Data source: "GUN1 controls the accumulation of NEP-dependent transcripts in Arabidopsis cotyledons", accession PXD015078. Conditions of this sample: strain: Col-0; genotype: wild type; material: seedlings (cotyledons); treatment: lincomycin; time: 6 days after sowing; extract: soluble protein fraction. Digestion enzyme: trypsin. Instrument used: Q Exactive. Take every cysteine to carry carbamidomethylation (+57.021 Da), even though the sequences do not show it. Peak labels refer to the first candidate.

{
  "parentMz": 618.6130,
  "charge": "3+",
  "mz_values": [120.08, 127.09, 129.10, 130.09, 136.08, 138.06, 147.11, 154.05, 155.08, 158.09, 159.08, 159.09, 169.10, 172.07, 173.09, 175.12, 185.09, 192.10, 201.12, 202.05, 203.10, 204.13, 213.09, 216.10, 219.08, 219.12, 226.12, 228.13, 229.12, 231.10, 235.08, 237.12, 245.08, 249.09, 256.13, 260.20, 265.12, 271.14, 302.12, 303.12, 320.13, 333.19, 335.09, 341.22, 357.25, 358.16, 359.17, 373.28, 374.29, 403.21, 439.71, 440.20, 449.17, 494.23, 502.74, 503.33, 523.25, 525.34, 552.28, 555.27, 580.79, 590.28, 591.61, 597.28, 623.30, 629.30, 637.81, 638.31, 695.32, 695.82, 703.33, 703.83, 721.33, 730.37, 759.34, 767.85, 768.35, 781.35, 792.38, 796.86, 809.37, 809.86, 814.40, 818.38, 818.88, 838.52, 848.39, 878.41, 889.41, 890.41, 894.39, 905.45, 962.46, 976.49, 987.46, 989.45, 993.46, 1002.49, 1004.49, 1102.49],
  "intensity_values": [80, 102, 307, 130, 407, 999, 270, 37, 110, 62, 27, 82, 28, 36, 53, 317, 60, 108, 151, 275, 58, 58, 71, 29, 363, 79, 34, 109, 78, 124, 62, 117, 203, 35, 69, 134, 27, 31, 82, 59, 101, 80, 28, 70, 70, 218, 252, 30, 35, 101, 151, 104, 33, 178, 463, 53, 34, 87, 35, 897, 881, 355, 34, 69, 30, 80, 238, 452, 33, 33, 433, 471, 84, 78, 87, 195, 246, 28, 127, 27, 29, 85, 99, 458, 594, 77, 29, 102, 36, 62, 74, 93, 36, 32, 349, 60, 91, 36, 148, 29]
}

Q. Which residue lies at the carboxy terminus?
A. Arginine, R.

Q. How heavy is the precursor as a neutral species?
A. It is 1852.817 Da, since (m/z − 1.00728) × 3 gives that value.

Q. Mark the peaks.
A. y10++ = 580.79, y14++ iso1 = 818.88, y12++ iso1 = 703.83, y8++ = 502.74, y14++ = 818.38, y12++ = 703.33, b2 = 219.08, y8-NH3 = 987.46, y1 = 175.12, y13++ iso1 = 768.35, y11++ = 637.81, y13++ = 767.85, y8-NH3++ = 494.23, y8 = 1004.49, b2-CH4SO = 155.08, y3 = 403.21, b3 = 320.13, y13-NH3++ = 759.34, y14-NH3++ = 809.86, b3-H2O = 302.12, y11-NH3++ = 629.30, y6-NH3 = 730.37, precursor-CH4SO+++ = 597.28, b3-CH4SO = 256.13, y1-NH3 = 158.09, y7-NH3 = 890.41, int(MNG) = 303.12, y7-H2O = 889.41, y9++ = 552.28, b4 = 449.17, int(NGV) = 271.14, y14-H2O++ = 809.37

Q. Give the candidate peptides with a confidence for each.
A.
1. AM(+15.99)TEMNGVPCSTRPMR: 99%

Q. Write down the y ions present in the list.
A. y1, y3, y8, y9, y10, y11, y12, y13 and y14.

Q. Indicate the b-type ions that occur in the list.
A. b2, b3 and b4.

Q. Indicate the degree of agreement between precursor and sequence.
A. The calculated m/z equals 618.6090; accordingly, the error equals +6.4 ppm.